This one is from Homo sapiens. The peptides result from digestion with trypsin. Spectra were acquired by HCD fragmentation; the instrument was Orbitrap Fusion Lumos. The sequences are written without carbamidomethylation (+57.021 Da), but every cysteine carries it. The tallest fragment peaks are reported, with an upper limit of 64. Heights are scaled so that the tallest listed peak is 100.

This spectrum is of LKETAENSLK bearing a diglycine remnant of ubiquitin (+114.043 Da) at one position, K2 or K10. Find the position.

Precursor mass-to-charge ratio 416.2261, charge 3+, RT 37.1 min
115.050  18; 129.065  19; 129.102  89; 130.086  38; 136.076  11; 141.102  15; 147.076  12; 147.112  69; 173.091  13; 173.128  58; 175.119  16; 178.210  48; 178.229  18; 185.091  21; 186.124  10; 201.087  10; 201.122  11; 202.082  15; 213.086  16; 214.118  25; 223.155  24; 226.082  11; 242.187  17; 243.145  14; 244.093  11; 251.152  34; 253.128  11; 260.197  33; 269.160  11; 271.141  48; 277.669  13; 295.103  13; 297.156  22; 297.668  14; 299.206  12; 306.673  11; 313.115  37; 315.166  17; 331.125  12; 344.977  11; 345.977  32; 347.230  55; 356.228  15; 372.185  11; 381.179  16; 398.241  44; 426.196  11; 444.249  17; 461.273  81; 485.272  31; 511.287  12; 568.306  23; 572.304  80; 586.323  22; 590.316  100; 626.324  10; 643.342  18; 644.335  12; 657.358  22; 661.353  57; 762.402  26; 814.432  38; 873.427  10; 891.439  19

The ion evidence from y1 at 147.112, y5 at 590.316 and y6 at 661.353 matches a modified K2 and not a modification on K10. The location is K2: LK[GG]ETAENSLK.

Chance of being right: 99%
Peak identities: {"129.102": "y1-H2O", "130.086": "y1-NH3", "147.112": "y1", "173.091": "TA internal", "173.128": "SL-CO internal", "201.087": "AE internal", "201.122": "SL internal", "202.082": "NS internal", "226.082": "EN-H2O internal", "242.187": "y2-H2O", "244.093": "EN internal", "260.197": "y2", "297.156": "NSL-H2O internal", "313.115": "ENS-H2O internal", "315.166": "NSL internal", "331.125": "ENS internal", "347.230": "y3", "356.228": "b2", "444.249": "y4-NH3", "461.273": "y4", "485.272": "b3", "568.306": "b4-H2O", "572.304": "y5-H2O", "586.323": "b4", "590.316": "y5", "643.342": "y6-H2O", "657.358": "b5", "661.353": "y6", "762.402": "y7", "873.427": "y8-H2O", "891.439": "y8"}